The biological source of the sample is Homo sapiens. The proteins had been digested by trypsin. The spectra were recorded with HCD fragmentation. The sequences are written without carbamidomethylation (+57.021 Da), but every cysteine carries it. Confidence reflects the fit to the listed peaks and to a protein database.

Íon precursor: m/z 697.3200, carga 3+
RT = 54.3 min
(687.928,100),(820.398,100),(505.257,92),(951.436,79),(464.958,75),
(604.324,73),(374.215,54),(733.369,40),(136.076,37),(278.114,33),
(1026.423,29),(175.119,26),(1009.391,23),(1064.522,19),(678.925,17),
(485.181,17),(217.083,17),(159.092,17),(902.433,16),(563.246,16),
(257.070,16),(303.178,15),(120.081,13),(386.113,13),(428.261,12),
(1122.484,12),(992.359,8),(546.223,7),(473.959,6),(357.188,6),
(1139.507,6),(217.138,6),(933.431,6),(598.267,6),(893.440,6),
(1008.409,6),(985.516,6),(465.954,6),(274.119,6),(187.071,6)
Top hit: YNLGDYNGEIMSEVMAQR
Conf.: 99%
Explained intensity: 67%
Bonds covered: 11 of 17
Protein match: Enhancer of polycomb homolog 1 (EPC1, Q9H2F5)
Taxon: Homo sapiens
Measured neutral mass: 2088.938 Da
Residues the ladder does not order: Y1-N2, L3-D5, Y6-E9
Fragment matches: 136.076 immonium Y; 175.119 y1+; 187.071 GE internal; 217.083 SE internal; 278.114 b2+; 303.178 y2+; 357.188 y3-NH3+; 374.215 y3+; 505.257 y4+; 546.223 b5-NH3+; 563.246 b5+; 604.324 y5+; 733.369 y6+; 820.398 y7+; 933.431 y8-H2O+; 951.436 y8+; 1008.409 b9-H2O+; 1009.391 b9-NH3+; 1026.423 b9+; 1064.522 y9+; 1122.484 b10-NH3+; 1139.507 b10+